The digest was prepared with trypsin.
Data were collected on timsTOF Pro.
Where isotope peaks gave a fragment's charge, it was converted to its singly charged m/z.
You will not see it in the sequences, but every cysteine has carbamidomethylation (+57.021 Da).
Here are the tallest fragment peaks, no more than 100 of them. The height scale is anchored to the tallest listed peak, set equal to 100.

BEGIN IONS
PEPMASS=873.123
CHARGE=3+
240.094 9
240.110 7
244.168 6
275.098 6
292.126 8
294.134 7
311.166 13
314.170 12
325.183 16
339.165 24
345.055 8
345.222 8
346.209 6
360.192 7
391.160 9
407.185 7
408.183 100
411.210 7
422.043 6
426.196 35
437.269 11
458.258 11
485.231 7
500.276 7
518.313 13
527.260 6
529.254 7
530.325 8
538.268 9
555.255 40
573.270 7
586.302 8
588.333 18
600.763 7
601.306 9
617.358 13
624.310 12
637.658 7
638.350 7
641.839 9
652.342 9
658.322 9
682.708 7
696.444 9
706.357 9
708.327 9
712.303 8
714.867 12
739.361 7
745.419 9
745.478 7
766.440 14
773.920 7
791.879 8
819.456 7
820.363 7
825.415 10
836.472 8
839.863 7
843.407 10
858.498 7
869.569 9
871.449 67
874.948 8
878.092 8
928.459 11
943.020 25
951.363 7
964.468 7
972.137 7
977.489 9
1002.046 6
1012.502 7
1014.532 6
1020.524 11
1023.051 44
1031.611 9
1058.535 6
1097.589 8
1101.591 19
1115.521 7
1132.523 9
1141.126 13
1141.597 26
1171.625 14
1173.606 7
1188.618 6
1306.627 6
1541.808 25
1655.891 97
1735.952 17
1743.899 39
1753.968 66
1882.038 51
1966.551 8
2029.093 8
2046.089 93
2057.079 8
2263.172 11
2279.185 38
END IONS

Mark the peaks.
240.094 b2
244.168 y2
292.126 int(YQ)
311.166 a3
339.165 b3
408.183 b4-H2O
426.196 b4
500.276 y9^2+
538.268 int(FYQV)
555.255 b5-H2O
573.270 b5
588.333 y5
641.839 y12-H2O^2+
706.357 y13-NH3^2+
714.867 y13^2+
871.449 y8
1014.532 y18-NH3^2+
1023.051 y18^2+
1058.535 b9-H2O
1171.625 y11
1541.808 y14
1735.952 y16-H2O
1753.968 y16
1882.038 y17
2279.185 y20

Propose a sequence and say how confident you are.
{"(pyro)-QQVSFYQVLLQEATKPADKDTPK": 0.99}

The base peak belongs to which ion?
m/z 408.183, ion b4-H2O, the first 4 residues (QQVS), charge 1+ after loss of water.

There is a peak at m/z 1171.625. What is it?
m/z 1171.625 is due to y11, that is, the last 11 residues (ATKPADKDTPK), charge 1+.